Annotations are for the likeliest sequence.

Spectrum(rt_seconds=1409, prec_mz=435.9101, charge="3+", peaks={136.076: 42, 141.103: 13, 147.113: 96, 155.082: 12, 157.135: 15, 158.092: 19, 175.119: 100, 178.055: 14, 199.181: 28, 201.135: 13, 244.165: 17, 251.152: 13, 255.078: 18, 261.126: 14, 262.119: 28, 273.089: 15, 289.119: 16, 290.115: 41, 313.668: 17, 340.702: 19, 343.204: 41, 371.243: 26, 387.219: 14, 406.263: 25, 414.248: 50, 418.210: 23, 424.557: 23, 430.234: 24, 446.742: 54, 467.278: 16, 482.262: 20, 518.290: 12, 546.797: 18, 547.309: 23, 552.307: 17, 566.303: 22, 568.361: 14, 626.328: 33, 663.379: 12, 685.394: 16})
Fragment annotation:
  175.12 y1
  414.25 y4
  626.33 y6
  313.67 y6 2+
  518.29 y10 2+
  546.80 y11 2+
  467.28 b4
  340.70 b6 2+
  446.74 b8 2+
  482.26 b9 2+
  566.30 b11 2+
  158.09 y1-NH3
  663.38 b6-NH3
  430.23 precursor-NH3 3+
  155.08 int(GP)
Best candidate: (+57.02)-RGPVGRPDAPAR (confidence 85%)
Modifications: carbamidomethylation on the N-terminus | Calculated mass: 1304.7062 Da | Mass error: +1.8 ppm | Intensity explained: 41% | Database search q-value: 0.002 | Source protein: Ribosomal protein S10 (RpS10, Q5UAN4) | Protein's organism: Bombyx mori | Precursor neutral mass: 1304.708 Da | Order not fixed by the main ion series: P3-V4, G5-R6, P7-D8, P10-A11

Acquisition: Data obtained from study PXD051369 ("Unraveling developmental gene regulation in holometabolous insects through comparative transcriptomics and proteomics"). The material is from Bombyx mori. Sample details: material: whole animal; time: pupa, day 3 post-pupation; stage: pupa. Proteins were subjected to digestion with trypsin. Run on Orbitrap Exploris 480, fragmented with HCD.